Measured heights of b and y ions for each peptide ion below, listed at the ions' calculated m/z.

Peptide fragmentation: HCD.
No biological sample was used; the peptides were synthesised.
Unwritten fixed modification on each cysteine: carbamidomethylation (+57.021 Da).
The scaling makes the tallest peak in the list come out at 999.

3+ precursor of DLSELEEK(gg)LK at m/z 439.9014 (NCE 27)
147.113/300 (y1)
229.118/769 (b2)
260.197/330 (y2)
316.150/90 (b3)
437.256/350 (y6++)
445.193/130 (b4)
502.335/430 (y3)
545.293/380 (y8++)
601.835/80 (y9++)
631.377/859 (y4)
760.420/979 (y5)
873.504/999 (y6)

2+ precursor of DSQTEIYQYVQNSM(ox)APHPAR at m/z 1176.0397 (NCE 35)
175.119/290 (y1)
203.066/80 (b2)
246.156/60 (y2)
331.125/210 (b3)
343.209/999 (y3)
432.173/410 (b4)
480.268/100 (y4)
561.215/539 (b5)
562.767/10 (y10++)
577.320/719 (y5)
648.358/260 (y6)
674.299/350 (b6)
693.833/30 (y12++)
757.862/20 (y13++)
795.393/70 (y7)
837.362/130 (b7)
839.394/60 (y14++)
882.425/160 (y8)
895.936/30 (y15++)
965.421/60 (b8)
996.468/180 (y9)
1124.527/280 (y10)
1128.484/70 (b9)
1223.595/210 (y11)
1227.553/20 (b10)
1386.658/130 (y12)
1514.717/40 (y13)

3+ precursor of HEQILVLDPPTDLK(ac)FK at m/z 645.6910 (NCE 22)
147.113/40 (y1)
294.181/30 (y2)
311.171/30 (b5++)
360.706/120 (b6++)
417.248/70 (b7++)
445.753/30 (y7++)
494.279/999 (y8++)
508.251/60 (b4)
523.287/30 (b9++)
551.793/150 (y9++)
571.814/40 (b10++)
621.336/180 (b5)
720.404/260 (b6)
833.488/70 (b7)
890.498/170 (y7)
948.515/400 (b8)
987.551/350 (y8)
1102.578/120 (y9)

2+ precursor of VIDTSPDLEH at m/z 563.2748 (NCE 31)
156.077/999 (y1)
213.160/203 (b2)
285.119/95 (y2)
305.645/27 (y5++)
328.187/81 (b3)
349.161/54 (y6++)
398.203/67 (y3)
429.234/13 (b4)
610.283/310 (y5)
697.315/135 (y6)
798.363/175 (y7)
913.390/580 (y8)
970.473/95 (b9)
1026.474/54 (y9)

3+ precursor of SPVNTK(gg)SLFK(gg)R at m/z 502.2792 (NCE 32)
175.119/180 (y1)
185.092/280 (b2)
282.666/40 (y3++)
284.160/100 (b3)
339.208/30 (y4++)
371.198/20 (b6++)
382.724/20 (y5++)
398.203/70 (b4)
414.714/10 (b7++)
417.257/300 (y2)
471.256/30 (b8++)
499.251/100 (b5)
503.793/80 (y6++)
554.317/230 (y7++)
564.325/999 (y3)
611.339/120 (y8++)
660.873/90 (y9++)
677.409/420 (y4)
709.399/70 (y10++)
741.389/40 (b6)
764.441/959 (y5)
828.421/30 (b7)
1006.579/70 (y6)
1107.627/80 (y7)
1221.670/20 (y8)

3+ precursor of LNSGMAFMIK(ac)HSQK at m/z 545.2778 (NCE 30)
147.113/100 (y1)
228.134/360 (b2)
250.135/20 (y4++)
275.171/40 (y2)
315.166/40 (b3)
335.188/20 (y5++)
362.203/170 (y3)
391.730/60 (y6++)
457.250/100 (y7++)
499.262/280 (y4)
530.784/280 (y8++)
566.303/420 (y9++)
631.823/220 (y10++)
660.334/310 (y11++)
669.368/410 (y5)
703.850/999 (y12++)
760.871/529 (y13++)
782.452/370 (y6)
913.492/450 (y7)
1060.561/360 (y8)
1131.598/260 (y9)
1262.638/20 (y10)
1319.660/40 (y11)

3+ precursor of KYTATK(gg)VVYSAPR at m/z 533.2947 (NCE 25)
175.119/10 (y1)
272.172/30 (y2)
292.166/40 (b2)
297.156/50 (y5++)
343.209/70 (y3)
346.690/30 (y6++)
393.213/40 (b3)
404.222/60 (b6++)
430.241/340 (y4)
453.756/160 (b7++)
464.250/50 (b4)
503.290/150 (b8++)
517.293/20 (y8++)
565.298/100 (b5)
567.817/20 (y9++)
584.822/50 (b9++)
593.304/999 (y5)
603.336/20 (y10++)
653.859/30 (y11++)
692.373/450 (y6)
735.391/40 (y12++)
791.441/120 (y7)
807.436/100 (b6)
906.504/150 (b7)
1005.573/40 (b8)

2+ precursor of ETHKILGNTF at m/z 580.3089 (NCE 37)
166.086/999 (y1)
267.134/669 (y2)
368.156/280 (b3)
465.264/40 (y8++)
496.251/430 (b4)
497.769/30 (b9++)
515.788/30 (y9++)
551.282/50 (y5)
609.336/430 (b5)
722.420/210 (b6)
779.441/130 (b7)
792.461/90 (y7)
893.484/100 (b8)
929.520/50 (y8)